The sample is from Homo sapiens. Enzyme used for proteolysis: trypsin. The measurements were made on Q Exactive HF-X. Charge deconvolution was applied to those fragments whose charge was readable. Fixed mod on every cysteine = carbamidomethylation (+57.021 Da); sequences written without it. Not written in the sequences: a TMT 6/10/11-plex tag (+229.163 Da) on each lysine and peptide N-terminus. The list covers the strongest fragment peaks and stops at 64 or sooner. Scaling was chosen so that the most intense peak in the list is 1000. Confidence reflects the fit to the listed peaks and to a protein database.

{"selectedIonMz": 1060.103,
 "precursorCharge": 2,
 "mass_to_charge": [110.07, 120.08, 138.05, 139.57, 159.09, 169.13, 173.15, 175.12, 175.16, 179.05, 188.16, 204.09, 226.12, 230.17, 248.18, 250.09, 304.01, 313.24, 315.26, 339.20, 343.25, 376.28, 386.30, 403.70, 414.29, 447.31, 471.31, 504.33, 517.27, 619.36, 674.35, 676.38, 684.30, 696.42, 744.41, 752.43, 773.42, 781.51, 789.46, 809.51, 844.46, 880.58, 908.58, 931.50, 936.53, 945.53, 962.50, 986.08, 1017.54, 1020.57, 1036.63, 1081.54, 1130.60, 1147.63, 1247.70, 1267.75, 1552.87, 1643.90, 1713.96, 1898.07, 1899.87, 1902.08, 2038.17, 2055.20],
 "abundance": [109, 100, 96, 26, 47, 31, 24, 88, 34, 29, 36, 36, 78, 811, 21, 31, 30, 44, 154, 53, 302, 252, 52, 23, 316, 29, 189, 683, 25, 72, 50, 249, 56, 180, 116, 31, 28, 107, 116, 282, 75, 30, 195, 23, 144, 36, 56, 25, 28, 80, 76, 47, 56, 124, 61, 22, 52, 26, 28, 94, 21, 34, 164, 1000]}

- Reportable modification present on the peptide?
  Yes. Modification entry: oxidation on M9.

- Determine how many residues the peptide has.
  Length: 16 residues.

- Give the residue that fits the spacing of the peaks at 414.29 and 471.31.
  Peak-to-peak difference 57.02; matches glycine (G), residue mass 57.02.

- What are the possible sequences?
  LAGPQLVQM(+15.99)FIGDGAK - secure, 99%

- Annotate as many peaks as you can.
  376.28 y1; 447.31 y2; 504.33 y3; 619.36 y4; 676.38 y5; 789.46 y6; 936.53 y7; 343.25 b1; 414.29 b2; 471.31 b3; 696.42 b5; 809.51 b6; 908.58 b7; 1036.63 b8; 1147.63 y9-CH4SO; 844.46 y14-H2O++; 315.26 a1; 386.30 a2; 781.51 a6; 880.58 a7; 226.12 internal-PQ; 339.20 internal-PQL; 120.08 imm(F); 230.17 whole tag

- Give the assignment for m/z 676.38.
  m/z 676.38 = y5; the last 5 residues (GDGAK), charge 1+.